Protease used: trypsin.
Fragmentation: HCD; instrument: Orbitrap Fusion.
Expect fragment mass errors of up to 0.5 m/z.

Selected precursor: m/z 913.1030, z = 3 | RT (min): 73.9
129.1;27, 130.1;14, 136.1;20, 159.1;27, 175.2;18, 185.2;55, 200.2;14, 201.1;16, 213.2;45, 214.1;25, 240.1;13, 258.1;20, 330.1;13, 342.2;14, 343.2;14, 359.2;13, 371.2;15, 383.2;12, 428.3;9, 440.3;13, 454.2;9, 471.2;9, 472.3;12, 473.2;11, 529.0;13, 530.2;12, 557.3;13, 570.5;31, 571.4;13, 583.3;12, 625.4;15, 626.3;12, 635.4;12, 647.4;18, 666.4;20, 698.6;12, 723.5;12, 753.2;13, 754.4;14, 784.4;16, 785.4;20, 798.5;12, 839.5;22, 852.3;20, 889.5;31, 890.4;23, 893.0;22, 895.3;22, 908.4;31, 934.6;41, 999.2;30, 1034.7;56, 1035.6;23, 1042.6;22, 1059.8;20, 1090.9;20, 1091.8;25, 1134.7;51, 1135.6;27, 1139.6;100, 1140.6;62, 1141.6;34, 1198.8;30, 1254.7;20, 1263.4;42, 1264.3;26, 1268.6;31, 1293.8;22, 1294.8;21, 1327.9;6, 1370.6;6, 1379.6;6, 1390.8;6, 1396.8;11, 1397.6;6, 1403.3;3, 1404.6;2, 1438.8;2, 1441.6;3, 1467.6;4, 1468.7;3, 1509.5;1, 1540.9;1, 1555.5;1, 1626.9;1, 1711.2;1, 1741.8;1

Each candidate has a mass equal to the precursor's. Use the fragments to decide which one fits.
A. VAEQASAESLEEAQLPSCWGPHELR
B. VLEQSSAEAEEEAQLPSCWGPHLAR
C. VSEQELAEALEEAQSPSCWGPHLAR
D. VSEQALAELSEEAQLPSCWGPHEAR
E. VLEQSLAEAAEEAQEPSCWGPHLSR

Answer: E (VLEQSLAEAAEEAQEPSCWGPHLSR). b and y ions matched in the spectrum: 4 for A, 9 for B, 2 for C, 7 for D and 22 for E.

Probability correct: 0.98
Assignments:
imm. W	159.1
y_1	175.2
a_2	185.2
b_2	213.2
b_3	342.2
b_7++	371.2
b_9++	471.2
b_5	557.3
y_10++	570.5
y_6	666.4
b_7-H2O	723.5
b_16-H2O++	839.5
y_17++	934.6
y_18++	999.2
y_19++	1034.7
y_9	1042.6
y_20++	1090.9
y_21++	1134.7
y_10	1139.6
y_10 M+1	1140.6
y_22++	1198.8
y_23++	1263.4
y_11	1268.6
y_12-NH3	1379.6
y_12	1396.8
y_12 M+1	1397.6
y_13	1467.6
y_13 M+1	1468.7